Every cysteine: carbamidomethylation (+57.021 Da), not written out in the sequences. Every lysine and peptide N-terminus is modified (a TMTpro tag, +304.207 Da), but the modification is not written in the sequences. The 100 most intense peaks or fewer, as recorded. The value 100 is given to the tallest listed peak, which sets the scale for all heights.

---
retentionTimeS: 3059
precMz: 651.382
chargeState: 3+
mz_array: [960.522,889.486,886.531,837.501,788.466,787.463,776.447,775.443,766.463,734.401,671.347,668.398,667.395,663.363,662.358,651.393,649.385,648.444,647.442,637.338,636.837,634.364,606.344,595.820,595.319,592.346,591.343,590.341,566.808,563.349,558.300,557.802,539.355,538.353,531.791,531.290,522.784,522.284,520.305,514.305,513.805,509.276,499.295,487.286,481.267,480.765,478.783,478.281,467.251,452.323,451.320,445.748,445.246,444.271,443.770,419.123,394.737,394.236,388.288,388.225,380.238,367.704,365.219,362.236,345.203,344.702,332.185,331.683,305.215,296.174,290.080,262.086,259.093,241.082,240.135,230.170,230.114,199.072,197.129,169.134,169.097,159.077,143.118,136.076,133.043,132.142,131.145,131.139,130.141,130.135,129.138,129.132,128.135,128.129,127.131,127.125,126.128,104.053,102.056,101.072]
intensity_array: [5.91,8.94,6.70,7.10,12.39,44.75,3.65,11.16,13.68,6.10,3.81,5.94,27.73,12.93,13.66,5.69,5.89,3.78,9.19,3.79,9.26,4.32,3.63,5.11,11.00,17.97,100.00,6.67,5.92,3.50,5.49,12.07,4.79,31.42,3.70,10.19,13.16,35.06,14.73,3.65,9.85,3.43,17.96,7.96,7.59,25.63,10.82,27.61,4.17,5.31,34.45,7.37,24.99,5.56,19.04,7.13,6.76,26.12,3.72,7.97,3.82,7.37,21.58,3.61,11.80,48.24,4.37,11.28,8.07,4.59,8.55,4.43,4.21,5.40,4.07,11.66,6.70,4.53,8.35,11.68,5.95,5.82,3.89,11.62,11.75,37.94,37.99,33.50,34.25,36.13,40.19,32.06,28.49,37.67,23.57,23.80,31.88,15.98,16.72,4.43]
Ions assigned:
451.320	y1
538.353	y2
667.395	y3
766.463	y4
837.501	y5
478.281	y12(3+)
520.305	b3
591.343	b4
787.463	b6
886.531	b7
649.385	y3-18
563.349	a4
230.114	SAA internal
240.135	AAP internal
102.056	immonium E
305.215	whole tag
126.128	tag reporter
127.125	tag reporter
127.131	tag reporter
128.129	tag reporter
128.135	tag reporter
129.132	tag reporter
129.138	tag reporter
130.135	tag reporter
130.141	tag reporter
131.139	tag reporter
131.145	tag reporter
132.142	tag reporter
452.323	y1 13C
539.355	y2 13C
592.346	b4 13C
668.398	y3 13C
788.466	b6 13C
Matches:
1) SGAAPVVSAAAVESK: very high, 99%
Mods: only the fixed ones
Monoisotopic mass: 1951.1235 Da
Order taken from the database: S1-A3, P5-V6, S8-A10

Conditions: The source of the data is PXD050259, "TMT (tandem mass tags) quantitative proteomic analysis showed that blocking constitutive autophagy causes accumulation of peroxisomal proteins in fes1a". Species sampled: Arabidopsis thaliana. Sample conditions: material: seedlings; medium: MS solid medium. Digestion was done with trypsin. Fragmentation: HCD; instrument: Q Exactive HF.